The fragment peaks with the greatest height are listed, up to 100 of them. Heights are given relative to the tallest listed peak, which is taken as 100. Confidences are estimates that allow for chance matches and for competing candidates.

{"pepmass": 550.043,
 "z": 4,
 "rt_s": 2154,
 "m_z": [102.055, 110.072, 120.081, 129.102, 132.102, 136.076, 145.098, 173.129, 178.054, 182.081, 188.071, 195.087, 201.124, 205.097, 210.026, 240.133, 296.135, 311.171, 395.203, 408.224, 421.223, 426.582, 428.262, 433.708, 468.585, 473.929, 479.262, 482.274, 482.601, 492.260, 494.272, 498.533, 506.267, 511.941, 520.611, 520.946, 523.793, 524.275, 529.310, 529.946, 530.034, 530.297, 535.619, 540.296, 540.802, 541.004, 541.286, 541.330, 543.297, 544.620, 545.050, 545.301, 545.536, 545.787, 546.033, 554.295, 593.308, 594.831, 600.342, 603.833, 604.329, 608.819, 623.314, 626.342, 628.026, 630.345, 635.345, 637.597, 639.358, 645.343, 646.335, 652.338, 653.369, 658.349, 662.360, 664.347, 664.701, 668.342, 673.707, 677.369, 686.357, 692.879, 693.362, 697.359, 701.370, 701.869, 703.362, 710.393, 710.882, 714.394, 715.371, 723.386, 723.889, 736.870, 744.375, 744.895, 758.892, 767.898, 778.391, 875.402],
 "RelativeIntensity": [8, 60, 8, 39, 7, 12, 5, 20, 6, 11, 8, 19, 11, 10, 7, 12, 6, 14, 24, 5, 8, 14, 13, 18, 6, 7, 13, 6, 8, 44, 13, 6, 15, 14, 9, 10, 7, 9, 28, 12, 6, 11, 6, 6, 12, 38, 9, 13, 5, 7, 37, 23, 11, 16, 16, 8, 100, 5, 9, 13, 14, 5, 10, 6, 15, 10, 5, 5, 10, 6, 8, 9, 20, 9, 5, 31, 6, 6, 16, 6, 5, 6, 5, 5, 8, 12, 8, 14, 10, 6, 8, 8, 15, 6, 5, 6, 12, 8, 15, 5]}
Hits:
1. HGTVVEGRKIEVNNATARVM[Oxidation] | secure, 99%
Elemental formula: C91H157N31O30S | Monoisotopic mass: 2196.1433 Da | Explained intensity: 45% | Backbone bonds with an ion: 12 of 19 | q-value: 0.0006 | Precursor neutral mass: 2196.143 Da | Stretches of unproven order: H1-G2, G7-E11, R18-M20
Ions assigned: 593.308 (y5) | 110.072 (imm H) | 492.260 (y4) | 664.347 (y6) | 529.310 (y5-CH4SO) | 395.203 (b4) | 653.369 (b12²⁺) | 195.087 (b2) | 545.787 (p-NH3⁴⁺) | 546.033 (p-NH3⁴⁺+i) | 778.391 (y7) | 511.941 (b14³⁺) | 604.329 (b11²⁺+i) | 710.393 (b13²⁺) | 428.262 (y4-CH4SO) | 494.272 (b5) | 603.833 (b11²⁺) | 701.869 (b13-NH3²⁺) | 758.892 (b14-NH3²⁺) | 201.124 (y2-CH4SO) | 545.536 (p-H2O⁴⁺) | 623.314 (b6) | 600.342 (y6-CH4SO) | 102.055 (imm E) | 646.335 (y6-H2O) | 421.223 (y3) | 473.929 (b13³⁺) | 714.394 (y7-CH4SO) | 296.135 (b3) | 535.619 (b15³⁺) | 875.402 (y8-NH3) | 594.831 (b11-H2O²⁺)

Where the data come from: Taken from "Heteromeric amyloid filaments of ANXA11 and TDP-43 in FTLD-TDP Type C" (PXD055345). Sample species: Homo sapiens. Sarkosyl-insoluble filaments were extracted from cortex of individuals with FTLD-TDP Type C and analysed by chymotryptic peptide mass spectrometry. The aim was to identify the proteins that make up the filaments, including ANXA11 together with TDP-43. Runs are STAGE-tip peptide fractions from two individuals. Sample conditions: material: prefrontal cortex, sarkosyl-insoluble filament extract; clinical group: FTLD-TDP type C; extract: sarkosyl-insoluble, chymotrypsin digest; fraction: 4. Proteins were cut into peptides with chymotrypsin. The measurements used Q Exactive Plus as the mass spectrometer and HCD for fragmentation.